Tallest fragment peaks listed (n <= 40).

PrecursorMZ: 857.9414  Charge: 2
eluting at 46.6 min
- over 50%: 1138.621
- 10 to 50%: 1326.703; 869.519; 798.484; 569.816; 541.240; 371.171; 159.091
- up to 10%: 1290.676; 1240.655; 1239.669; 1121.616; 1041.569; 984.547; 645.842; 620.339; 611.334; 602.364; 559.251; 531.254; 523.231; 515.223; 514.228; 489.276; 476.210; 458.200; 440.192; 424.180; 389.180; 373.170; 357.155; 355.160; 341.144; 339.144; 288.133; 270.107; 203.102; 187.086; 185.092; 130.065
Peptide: TTWSTPGDAPVINLSR, probability 99%
Chemical formula: C75H119N21O25
Monoisotopic mass: 1713.8686 Da
Error: -0.2 ppm
Backbone bonds with an ion: 10 of 15
Organism: Homo sapiens
Neutral mass: 1713.868 Da
Residues the ladder does not order: P10-V11, N13-R16
Fragment matches:
* 489.28 = y4
* 602.36 = y5
* 798.48 = y7
* 869.52 = y8
* 984.55 = y9
* 1041.57 = y10
* 1138.62 = y11
* 569.82 = y11²⁺
* 1239.67 = y12
* 620.34 = y12²⁺
* 1326.70 = y13
* 203.10 = b2
* 389.18 = b3
* 476.21 = b4
* 611.33 = y12-H2O²⁺
* 185.09 = b2-H2O
* 371.17 = b3-H2O
* 458.20 = b4-H2O
* 559.25 = b5-H2O
* 270.11 = internal PGD
* 288.13 = internal TW
* 341.14 = internal PGDA
* 159.09 = Imm-W

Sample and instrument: The sample material stems from Homo sapiens. Fragmentation mode: HCD.